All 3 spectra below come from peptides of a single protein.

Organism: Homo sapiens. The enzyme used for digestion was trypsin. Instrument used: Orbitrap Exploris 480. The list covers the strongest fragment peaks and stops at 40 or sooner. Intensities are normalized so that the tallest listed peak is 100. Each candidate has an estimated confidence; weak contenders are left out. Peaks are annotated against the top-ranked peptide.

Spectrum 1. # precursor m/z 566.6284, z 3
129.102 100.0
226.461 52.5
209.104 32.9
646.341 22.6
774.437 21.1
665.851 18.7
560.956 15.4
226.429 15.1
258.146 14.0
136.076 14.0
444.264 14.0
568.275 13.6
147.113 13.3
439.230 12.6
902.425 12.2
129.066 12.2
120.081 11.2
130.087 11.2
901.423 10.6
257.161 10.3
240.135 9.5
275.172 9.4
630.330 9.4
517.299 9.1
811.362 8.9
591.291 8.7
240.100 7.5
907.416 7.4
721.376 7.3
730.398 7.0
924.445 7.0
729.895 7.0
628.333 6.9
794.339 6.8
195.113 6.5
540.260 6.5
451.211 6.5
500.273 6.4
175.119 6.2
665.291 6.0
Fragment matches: {"147.113": "y1 +K", "275.172": "y2 +Q", "517.299": "y4 +LE", "646.341": "y5 +E", "774.437": "y6 +K", "444.264": "y7++ +L", "630.330": "y10++ +ENE", "665.851": "y11++ +A", "729.895": "y12++ +K", "240.100": "b2 +[Gln->pyro-Glu]-QQ", "439.230": "b4 +KA", "568.275": "b5 +E", "811.362": "b7 +NE", "924.445": "b8 +L", "591.291": "b10++ +KE", "129.102": "y1-H2O", "130.087": "y1-NH3", "257.161": "y2-H2O", "258.146": "y2-NH3", "500.273": "y4-NH3", "628.333": "y5-H2O", "721.376": "y12-NH3++", "665.291": "b6-NH3", "794.339": "b7-NH3", "907.416": "b8-NH3", "560.956": "precursor-NH3+++", "730.398": "y12++ M+1"}
Peptide call: [Gln->pyro-Glu]-QQKAENELKELEQK 99%

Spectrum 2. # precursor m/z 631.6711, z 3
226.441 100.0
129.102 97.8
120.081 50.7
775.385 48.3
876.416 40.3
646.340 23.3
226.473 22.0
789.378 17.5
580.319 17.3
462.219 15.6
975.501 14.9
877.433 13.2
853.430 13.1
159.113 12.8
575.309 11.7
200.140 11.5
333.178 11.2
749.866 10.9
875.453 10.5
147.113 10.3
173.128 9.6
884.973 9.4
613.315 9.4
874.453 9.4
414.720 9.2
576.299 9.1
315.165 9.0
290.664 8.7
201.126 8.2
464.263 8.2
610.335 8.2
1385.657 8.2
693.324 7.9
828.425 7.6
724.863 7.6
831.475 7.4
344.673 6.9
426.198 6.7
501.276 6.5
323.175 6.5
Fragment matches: {"147.113": "y1 +K", "333.178": "y3 +EG", "462.219": "y4 +E", "575.309": "y5 +L", "646.340": "y6 +A", "775.385": "y7 +E", "874.453": "y8 +V", "975.501": "y9 +T", "129.102": "b2++ +KK", "831.475": "b7", "315.165": "y3-H2O", "501.276": "b9-H2O++", "173.128": "internal TV-CO", "201.126": "internal TV", "120.081": "Imm-F", "875.453": "y8 M+1"}
Peptide call: KKLQDFASTVEALEEGK 99%

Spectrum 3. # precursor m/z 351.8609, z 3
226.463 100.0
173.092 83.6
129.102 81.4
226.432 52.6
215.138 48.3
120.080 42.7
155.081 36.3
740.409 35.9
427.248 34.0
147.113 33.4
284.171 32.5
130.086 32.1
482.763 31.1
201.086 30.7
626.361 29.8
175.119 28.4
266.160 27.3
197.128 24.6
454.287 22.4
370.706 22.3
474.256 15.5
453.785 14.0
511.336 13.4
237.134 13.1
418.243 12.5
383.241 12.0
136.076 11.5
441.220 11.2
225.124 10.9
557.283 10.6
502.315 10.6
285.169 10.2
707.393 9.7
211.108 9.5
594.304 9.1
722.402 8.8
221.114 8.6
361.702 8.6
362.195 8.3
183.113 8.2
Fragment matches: {"147.113": "y1 +K", "284.171": "y2 +H", "383.241": "y3 +V", "511.336": "y4 +K", "626.361": "y5 +D", "740.409": "y6 +N", "370.706": "y6++", "427.248": "y7++ +L", "285.169": "y7+++", "201.086": "b2 +AE", "129.102": "y1-H2O", "130.086": "y1-NH3", "266.160": "y2-H2O", "361.702": "y6-H2O++", "362.195": "y6-NH3++", "418.243": "y7-H2O++", "482.763": "y8-H2O++", "173.092": "a2", "237.134": "internal VH"}
Peptide call: AELNDKVHK 99%

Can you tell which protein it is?
Myosin-11 (MYH11, P35749).